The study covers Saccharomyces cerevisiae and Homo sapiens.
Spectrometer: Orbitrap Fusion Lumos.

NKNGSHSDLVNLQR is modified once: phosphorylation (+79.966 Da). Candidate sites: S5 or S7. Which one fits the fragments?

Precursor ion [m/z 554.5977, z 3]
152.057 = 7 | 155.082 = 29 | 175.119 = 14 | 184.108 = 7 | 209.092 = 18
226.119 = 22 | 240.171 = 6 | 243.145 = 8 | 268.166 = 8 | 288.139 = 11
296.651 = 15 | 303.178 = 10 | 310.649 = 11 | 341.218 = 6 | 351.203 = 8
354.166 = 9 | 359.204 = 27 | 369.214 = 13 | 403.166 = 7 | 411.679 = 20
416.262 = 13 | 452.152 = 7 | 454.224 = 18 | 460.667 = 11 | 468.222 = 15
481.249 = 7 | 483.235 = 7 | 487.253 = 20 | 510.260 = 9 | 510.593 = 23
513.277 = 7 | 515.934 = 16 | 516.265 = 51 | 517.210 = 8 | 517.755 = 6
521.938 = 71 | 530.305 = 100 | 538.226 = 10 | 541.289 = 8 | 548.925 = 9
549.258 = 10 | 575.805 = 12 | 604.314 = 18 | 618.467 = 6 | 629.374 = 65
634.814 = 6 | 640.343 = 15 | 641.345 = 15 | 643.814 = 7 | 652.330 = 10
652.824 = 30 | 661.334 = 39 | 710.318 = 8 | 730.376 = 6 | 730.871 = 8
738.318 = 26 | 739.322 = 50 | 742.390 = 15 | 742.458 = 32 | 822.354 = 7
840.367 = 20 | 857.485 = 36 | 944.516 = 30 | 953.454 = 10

The modification resides on S5; written in full, NKNGS(ph)HSDLVNLQR. ion(s): y9++ at 541.289 and y8 at 944.516 | fits: S5 | does not fit: S7.

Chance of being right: 99%
Annotation:
| m/z | ion |
|---|---|
| 175.119 | y1 |
| 226.119 | b2-NH3 |
| 243.145 | b2 |
| 303.178 | y2 |
| 310.649 | b6-H3PO4++ |
| 354.166 | b7-H3PO4++ |
| 411.679 | b8-H3PO4++ |
| 416.262 | y3 |
| 452.152 | b8-NH3++ |
| 460.667 | b8++ |
| 468.222 | b9-H3PO4++ |
| 483.235 | b5-H3PO4 |
| 513.277 | y4-NH3 |
| 517.210 | b9++ |
| 517.755 | b10-H3PO4++ |
| 521.938 | prec-H3PO4+++ |
| 530.305 | y4 |
| 541.289 | y9++ |
| 548.925 | prec-NH3+++ |
| 549.258 | prec-NH3+++ iso1 |
| 575.805 | y10-H3PO4++ |
| 604.314 | y11-H3PO4++ |
| 629.374 | y5 |
| 661.334 | y12-H3PO4++ |
| 710.318 | y12++ |
| 742.458 | y6 |
| 822.354 | b8-H3PO4 |
| 857.485 | y7 |
| 944.516 | y8 |